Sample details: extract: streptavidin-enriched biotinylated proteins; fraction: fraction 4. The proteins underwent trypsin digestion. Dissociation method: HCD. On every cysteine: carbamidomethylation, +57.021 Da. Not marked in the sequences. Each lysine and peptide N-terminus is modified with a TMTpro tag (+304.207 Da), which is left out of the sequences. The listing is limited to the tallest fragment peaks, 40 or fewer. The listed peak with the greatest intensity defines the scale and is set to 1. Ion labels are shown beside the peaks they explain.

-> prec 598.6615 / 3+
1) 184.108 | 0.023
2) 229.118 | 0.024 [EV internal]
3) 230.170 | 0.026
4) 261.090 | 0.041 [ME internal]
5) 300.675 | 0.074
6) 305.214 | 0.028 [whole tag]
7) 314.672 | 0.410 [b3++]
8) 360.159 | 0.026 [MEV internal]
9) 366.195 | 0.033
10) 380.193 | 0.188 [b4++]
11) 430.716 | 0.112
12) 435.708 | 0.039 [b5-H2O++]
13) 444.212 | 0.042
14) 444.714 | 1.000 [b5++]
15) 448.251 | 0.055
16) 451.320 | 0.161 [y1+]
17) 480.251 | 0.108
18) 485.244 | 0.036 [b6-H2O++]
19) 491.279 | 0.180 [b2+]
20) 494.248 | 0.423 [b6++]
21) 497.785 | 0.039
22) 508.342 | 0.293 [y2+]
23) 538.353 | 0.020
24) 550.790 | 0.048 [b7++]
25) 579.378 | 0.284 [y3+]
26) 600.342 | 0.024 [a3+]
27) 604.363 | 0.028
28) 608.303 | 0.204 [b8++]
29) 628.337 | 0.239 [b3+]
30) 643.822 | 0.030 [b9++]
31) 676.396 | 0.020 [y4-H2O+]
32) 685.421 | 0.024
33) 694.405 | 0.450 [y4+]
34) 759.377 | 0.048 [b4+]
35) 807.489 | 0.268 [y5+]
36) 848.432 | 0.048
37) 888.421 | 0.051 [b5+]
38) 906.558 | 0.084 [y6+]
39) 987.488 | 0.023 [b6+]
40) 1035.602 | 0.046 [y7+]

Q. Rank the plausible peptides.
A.
  AN(+0.98)HMEVLDAGK	confident

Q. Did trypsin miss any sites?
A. Missed sites: 0.

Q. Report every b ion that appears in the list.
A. b2, b3, b4, b5, b6, b7, b8 and b9.